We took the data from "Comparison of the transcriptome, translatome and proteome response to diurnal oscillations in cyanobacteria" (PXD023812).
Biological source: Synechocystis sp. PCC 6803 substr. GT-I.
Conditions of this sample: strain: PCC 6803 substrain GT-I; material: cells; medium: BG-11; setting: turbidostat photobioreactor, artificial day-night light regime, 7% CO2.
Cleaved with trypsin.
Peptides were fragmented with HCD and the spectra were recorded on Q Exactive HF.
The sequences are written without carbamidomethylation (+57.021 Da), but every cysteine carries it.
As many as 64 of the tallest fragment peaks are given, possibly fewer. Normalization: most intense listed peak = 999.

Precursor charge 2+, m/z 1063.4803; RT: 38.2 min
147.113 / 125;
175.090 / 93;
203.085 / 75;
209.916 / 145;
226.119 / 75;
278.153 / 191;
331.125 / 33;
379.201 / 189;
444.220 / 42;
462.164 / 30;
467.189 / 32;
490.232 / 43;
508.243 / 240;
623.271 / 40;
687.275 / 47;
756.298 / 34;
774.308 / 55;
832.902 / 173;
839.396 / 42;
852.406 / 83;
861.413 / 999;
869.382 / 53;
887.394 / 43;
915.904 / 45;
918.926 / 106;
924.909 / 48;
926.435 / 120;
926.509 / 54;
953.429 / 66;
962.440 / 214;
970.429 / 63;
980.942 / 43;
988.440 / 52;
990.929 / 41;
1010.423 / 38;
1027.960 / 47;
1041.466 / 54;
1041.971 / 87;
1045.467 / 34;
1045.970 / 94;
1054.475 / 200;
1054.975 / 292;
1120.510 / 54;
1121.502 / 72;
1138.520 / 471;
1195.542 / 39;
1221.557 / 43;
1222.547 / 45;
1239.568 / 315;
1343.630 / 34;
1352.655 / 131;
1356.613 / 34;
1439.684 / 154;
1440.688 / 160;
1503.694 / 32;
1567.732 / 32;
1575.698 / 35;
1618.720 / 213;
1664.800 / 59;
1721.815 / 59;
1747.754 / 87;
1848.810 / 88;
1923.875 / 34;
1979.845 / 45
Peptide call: AMSDGPQSLTPDRFDETMK [99%]
Formula: C88H140N24O33S2 | Precursor mass error: +0.2 ppm | Intensity explained: 88% | Observed mass: 2124.946 Da | Order not shown by the fragments: none
Peak labels: [(861.413, "y15++"), (1138.520, "y9"), (1239.568, "y10"), (1054.975, "prec-NH3++"), (508.243, "y4"), (962.440, "y17++"), (1618.720, "b15"), (1054.475, "prec-H2O++"), (278.153, "y2"), (379.201, "y3"), (832.902, "y14++"), (1440.688, "y12 iso1"), (1439.684, "y12"), (1352.655, "y11"), (147.113, "y1"), (926.435, "y7"), (918.926, "y16++"), (175.090, "a2"), (1848.810, "b17"), (1747.754, "b16"), (852.406, "y15-H2O++"), (226.119, "internal PQ"), (203.085, "b2"), (1121.502, "y9-NH3"), (953.429, "y17-H2O++"), (970.429, "b10-H2O"), (1664.800, "y14"), (1721.815, "y15"), (774.308, "b8"), (1120.510, "y9-H2O"), (1041.466, "y8"), (869.382, "b9-H2O"), (988.440, "b10"), (924.909, "b17++"), (687.275, "b7"), (1027.960, "y18++"), (915.904, "b17-H2O++"), (1979.845, "b18"), (1222.547, "y10-NH3"), (887.394, "b9"), (490.232, "y4-H2O"), (1221.557, "y10-H2O"), (623.271, "y5"), (1356.613, "b13"), (756.298, "b8-H2O"), (1923.875, "y17"), (1503.694, "b14"), (1567.732, "y13"), (462.164, "b5")]